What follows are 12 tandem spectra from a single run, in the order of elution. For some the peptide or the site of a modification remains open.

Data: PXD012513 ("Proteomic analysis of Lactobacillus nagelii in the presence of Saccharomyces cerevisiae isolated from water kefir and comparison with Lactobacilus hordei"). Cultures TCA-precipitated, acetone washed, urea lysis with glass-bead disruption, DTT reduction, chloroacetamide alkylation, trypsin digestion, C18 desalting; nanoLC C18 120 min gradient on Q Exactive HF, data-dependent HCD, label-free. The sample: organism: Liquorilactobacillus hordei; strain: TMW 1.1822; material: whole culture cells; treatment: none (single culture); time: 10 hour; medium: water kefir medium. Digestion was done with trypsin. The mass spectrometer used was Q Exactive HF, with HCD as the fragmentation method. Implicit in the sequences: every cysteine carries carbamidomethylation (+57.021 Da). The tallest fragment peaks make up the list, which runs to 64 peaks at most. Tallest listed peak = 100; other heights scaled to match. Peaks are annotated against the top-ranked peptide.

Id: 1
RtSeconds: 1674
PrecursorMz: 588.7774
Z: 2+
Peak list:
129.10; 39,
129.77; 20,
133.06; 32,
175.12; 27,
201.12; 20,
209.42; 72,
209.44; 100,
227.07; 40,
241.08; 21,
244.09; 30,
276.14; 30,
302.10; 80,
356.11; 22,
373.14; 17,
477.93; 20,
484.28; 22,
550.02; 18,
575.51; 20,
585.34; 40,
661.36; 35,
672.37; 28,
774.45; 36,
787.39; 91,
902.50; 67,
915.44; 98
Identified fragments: no assignments
What it could be: none found

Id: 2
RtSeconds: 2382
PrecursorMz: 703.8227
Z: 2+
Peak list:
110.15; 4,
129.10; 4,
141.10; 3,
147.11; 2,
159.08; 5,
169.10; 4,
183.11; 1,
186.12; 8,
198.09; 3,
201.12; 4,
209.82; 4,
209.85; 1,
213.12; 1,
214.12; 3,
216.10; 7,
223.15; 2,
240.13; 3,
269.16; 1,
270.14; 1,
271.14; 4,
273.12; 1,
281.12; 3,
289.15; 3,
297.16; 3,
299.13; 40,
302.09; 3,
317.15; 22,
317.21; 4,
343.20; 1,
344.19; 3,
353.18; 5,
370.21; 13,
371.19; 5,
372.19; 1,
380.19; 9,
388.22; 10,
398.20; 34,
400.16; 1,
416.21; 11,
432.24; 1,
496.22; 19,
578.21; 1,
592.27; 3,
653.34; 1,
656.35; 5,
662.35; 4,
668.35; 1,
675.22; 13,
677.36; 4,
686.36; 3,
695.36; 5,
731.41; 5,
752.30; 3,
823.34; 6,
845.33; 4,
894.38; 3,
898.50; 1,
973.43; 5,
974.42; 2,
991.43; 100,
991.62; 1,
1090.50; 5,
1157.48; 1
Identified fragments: no assignments
What it could be: unassigned

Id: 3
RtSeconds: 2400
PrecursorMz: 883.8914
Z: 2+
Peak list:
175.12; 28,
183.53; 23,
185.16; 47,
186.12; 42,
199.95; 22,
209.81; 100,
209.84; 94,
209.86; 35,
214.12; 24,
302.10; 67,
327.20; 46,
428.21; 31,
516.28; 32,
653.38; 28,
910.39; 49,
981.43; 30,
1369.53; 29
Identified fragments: 175.12 is y1; 516.28 is y5; 910.39 is y8; 981.43 is y9; 1369.53 is y13; 327.20 is b3; 185.16 is a2
What it could be:
1. VINADGSEASM(+15.99)CGNGIR | fairly confident

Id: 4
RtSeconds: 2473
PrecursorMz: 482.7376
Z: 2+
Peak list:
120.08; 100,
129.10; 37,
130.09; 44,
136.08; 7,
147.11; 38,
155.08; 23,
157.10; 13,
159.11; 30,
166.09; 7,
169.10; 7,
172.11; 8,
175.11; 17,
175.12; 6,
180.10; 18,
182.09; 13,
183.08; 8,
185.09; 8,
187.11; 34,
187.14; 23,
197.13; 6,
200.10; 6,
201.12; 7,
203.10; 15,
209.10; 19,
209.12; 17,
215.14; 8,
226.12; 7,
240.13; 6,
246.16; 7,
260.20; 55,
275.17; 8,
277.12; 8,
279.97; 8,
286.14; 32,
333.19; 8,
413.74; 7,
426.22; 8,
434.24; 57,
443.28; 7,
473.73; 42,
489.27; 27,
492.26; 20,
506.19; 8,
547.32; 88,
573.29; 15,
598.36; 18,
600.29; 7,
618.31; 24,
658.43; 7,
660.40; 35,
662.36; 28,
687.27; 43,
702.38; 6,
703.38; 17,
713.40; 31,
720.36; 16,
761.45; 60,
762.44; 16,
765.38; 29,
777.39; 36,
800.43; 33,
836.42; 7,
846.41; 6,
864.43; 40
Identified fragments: 147.11 is y1; 260.20 is y2; 489.27 is y4; 618.31 is y5; 765.38 is y6; 836.42 is y7; 200.10 is b2; 129.10 is y1-H2O; 130.09 is y1-NH3; 600.29 is y5-H2O; 182.09 is b2-H2O; 183.08 is b2-NH3; 687.27 is b6-H2O; 172.11 is a2; 473.73 is parent-H2O²⁺; 506.19 is internal FEND; 120.08 is imm F
What it could be:
1. QAFENDIK | fairly confident

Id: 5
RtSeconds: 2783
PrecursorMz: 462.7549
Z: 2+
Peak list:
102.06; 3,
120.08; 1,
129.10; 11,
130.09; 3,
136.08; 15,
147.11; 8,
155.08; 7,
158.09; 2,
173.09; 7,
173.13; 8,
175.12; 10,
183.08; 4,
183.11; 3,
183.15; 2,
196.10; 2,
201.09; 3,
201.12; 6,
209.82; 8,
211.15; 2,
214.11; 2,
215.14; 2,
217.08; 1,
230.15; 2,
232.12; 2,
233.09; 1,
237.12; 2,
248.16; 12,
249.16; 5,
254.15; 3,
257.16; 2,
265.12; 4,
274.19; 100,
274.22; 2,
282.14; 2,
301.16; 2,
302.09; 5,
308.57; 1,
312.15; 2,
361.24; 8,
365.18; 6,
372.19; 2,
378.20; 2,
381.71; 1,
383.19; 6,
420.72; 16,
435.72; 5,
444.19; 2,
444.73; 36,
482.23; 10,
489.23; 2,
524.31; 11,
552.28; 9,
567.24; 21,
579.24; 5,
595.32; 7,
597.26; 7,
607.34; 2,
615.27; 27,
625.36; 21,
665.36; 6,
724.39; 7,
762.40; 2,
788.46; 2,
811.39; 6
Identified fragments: 147.11 is y1; 248.16 is y2; 361.24 is y3; 524.31 is y4; 625.36 is y5; 201.09 is b2; 129.10 is y1-H2O; 130.09 is y1-NH3; 230.15 is y2-H2O; 183.08 is b2-H2O; 282.14 is b3-H2O; 383.19 is b4-H2O; 102.06 is a1; 173.09 is a2; 136.08 is imm Y
What it could be:
1. EAVTYLTK | confident

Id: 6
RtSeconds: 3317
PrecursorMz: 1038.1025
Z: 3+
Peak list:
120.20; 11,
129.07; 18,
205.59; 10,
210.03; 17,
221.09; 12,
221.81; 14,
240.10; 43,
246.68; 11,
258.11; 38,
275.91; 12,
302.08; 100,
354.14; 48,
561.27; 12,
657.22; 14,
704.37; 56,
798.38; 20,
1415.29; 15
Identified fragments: no assignments
What it could be: unidentified

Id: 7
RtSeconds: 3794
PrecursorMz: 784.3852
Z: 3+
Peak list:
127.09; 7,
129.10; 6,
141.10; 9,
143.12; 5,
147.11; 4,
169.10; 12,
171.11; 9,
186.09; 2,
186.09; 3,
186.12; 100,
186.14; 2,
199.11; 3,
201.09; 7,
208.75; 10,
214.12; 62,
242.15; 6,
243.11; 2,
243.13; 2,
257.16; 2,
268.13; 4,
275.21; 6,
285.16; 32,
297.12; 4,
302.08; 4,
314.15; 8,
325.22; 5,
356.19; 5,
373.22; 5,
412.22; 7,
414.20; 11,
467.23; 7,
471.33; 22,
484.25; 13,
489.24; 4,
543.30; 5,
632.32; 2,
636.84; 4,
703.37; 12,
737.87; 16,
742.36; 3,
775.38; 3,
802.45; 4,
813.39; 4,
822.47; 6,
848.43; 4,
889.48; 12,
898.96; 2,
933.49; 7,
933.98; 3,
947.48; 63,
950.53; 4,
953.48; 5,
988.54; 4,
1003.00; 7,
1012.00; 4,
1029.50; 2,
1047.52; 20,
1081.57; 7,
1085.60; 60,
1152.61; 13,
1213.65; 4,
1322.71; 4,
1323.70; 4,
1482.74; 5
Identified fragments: no assignments
What it could be: unassigned

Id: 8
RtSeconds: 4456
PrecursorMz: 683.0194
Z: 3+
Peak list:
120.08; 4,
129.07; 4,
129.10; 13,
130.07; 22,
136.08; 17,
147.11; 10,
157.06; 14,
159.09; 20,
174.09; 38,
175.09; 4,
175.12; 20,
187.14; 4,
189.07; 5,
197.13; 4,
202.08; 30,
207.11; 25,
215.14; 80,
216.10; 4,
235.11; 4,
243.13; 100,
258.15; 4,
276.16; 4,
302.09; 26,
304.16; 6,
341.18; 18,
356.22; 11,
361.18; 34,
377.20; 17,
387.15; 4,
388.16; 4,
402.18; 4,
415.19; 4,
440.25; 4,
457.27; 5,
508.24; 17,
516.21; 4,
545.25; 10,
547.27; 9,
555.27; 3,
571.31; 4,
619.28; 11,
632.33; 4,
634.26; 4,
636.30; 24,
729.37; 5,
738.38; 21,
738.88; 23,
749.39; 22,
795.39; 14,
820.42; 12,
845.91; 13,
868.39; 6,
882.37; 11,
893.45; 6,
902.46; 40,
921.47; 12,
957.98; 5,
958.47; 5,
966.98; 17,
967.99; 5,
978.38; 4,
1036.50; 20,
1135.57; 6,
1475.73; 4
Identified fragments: no assignments
What it could be: no reliable match
A peptide near this m/z would explain some peaks: IELTNPDKVDTAIQMTEK, 3+, precursor 682.69. Ions: 147.11 is y1; 243.13 is b2; 276.16 is y2; 356.22 is b3; 377.20 is y3; 457.27 is b4; 508.24 is y4; 571.31 is b5; 636.30 is y5; 749.39 is y6; 820.42 is y7; 921.47 is y8; 1036.50 is y9; 1135.57 is y10; 1475.73 is y13

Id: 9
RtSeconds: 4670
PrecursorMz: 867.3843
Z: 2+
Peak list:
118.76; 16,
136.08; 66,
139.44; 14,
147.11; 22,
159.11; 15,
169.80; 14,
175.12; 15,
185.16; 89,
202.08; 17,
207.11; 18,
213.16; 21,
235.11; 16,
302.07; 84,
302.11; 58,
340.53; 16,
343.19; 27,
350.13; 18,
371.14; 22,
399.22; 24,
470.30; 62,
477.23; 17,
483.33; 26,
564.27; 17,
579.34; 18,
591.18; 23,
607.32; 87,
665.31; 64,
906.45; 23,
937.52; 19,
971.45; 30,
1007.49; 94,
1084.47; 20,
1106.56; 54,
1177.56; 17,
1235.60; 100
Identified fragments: no assignments
What it could be: no confident match

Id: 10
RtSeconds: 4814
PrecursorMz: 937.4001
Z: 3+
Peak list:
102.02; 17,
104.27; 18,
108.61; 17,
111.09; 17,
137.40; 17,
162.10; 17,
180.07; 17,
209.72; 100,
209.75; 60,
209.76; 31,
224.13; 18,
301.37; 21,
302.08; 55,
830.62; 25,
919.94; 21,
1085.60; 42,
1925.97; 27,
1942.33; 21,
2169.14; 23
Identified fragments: no assignments
What it could be: unassigned

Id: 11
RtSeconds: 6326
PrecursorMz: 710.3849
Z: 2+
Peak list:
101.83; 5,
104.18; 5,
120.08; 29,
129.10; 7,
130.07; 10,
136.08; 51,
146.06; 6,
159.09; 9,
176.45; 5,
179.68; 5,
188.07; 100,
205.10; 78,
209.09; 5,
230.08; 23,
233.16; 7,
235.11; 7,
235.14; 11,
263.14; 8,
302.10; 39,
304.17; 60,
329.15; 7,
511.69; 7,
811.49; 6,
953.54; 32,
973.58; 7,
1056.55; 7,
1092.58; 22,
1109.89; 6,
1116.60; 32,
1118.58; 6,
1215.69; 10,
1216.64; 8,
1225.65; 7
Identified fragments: 205.10 is y1; 304.17 is y2; 953.54 is b10; 1116.60 is b11; 1215.69 is b12; 235.11 is internal AY; 235.14 is internal YV-CO; 263.14 is internal YV; 136.08 is imm Y; 159.09 is imm W
What it could be:
1. AKNIGGEVLAYVW | leaning

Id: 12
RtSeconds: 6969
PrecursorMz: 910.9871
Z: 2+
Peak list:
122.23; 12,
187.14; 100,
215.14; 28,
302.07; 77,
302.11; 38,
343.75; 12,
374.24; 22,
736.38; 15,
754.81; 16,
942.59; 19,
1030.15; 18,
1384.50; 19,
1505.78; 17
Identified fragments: 374.24 is y3; 942.59 is y8; 1505.78 is y13; 215.14 is b2; 187.14 is a2
What it could be:
1. TITTSDEMLQTLINLK | fairly confident